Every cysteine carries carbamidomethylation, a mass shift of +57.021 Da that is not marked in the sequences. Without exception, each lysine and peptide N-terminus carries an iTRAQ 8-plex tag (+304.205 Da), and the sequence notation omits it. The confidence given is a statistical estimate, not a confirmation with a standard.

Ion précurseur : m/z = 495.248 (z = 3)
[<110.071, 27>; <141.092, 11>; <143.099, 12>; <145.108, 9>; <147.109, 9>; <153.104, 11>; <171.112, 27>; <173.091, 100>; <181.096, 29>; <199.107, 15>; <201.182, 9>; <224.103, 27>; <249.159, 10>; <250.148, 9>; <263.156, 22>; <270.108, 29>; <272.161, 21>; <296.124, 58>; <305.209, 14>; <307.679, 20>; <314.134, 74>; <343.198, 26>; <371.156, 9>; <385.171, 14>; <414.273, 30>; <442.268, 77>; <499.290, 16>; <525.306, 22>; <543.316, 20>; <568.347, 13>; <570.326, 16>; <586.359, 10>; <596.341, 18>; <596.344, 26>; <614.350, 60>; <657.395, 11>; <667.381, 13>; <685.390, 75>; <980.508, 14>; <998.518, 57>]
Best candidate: HTAAPTDPTDGP, very high, 99%
Formula: C56[13C]7H98N17[15N]O23
Theoretical neutral mass: 1482.7257 Da
Bond coverage: 6 of 11
Source protein: Proteolipid protein 2 (Plp2, Q9R1Q7)
Residues: 141-152
Organism: Mus musculus
Precursor neutral mass: 1482.722 Da
Residues whose order the peaks leave open: P5-D7, P8-D10, G11-P12
What each peak is: [(110.071, "imm. H"), (171.112, "int. PT-CO"), (173.091, "y2"), (181.096, "int. PT-H2O"), (199.107, "int. PT"), (263.156, "b2-H2O 2+"), (270.108, "y3-H2O"), (272.161, "b2 2+"), (296.124, "int. PTD-H2O"), (305.209, "cleaved tag"), (307.679, "b3 2+"), (314.134, "int. PTD"), (343.198, "b4 2+"), (371.156, "y4-H2O"), (385.171, "int. APTD"), (414.273, "a1"), (442.268, "b1"), (525.306, "b2-H2O"), (543.316, "b2"), (586.359, "a3"), (596.344, "b3-H2O"), (614.350, "b3"), (657.395, "a4"), (667.381, "b4-H2O"), (685.390, "b4"), (980.508, "b7-H2O"), (998.518, "b7")]

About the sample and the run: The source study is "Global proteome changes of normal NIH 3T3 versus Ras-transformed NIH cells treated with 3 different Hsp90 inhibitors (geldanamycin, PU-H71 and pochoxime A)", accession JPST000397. The biological source of the sample is Mus musculus. Sample conditions: material: cultured fibroblast cells; time: 24 h treatment; medium: DMEM with 10% fetal bovine serum; mixed in run: normal NIH-3T3 and Ras-transformed NIH-3T3 cells treated with vehicle (DMSO), geldanamycin, PU-H71 or pochoxime A. Proteins were digested with trypsin. Acquisition instrument: TripleTOF 5600.